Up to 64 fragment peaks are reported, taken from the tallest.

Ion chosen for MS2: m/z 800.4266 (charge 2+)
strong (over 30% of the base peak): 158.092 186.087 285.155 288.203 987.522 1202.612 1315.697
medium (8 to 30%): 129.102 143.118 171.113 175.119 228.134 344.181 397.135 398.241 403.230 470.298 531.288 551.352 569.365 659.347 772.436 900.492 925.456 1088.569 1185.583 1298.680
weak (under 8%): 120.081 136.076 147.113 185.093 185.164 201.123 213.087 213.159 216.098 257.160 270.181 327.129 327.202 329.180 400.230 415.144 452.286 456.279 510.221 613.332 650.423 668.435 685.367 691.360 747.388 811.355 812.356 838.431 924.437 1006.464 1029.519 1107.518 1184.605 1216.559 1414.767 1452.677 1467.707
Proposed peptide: (cam)-GAVINTSQLQGADLR (favoured)
Precursor neutral mass: 1598.839 Da
Peak labels: 175.119 = y(1) +R, 288.203 = y(2) +L, 403.230 = y(3) +D, 531.288 = y(5) +GA, 659.347 = y(6) +Q, 772.436 = y(7) +L, 900.492 = y(8) +Q, 987.522 = y(9) +S, 1088.569 = y(10) +T, 1202.612 = y(11) +N, 1315.697 = y(12) +I, 1414.767 = y(13) +V, 186.087 = b(2) +(cam)-GA, 285.155 = b(3) +V, 398.241 = b(4) +I, 613.332 = b(6) +NT, 1184.605 = y(11)-18, 1185.583 = y(11)-17, 1298.680 = y(12)-17, 158.092 = a(2), 257.160 = a(3), 143.118 = internal AV-28, 171.113 = internal AV, 185.164 = internal VI-28, 213.159 = internal VI, 216.098 = internal NT, 228.134 = internal IN, 327.202 = internal VIN, 329.180 = internal INT

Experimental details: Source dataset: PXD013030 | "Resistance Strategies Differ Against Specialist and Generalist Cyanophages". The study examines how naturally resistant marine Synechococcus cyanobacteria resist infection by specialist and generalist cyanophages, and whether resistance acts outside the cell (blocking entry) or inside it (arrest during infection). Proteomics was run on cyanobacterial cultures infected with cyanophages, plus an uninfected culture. Experimental condition: organism: Synechococcus; treatment: cyanophage infection. Enzymatic digestion was performed using trypsin. Spectra were acquired by HCD fragmentation; the instrument was Q Exactive.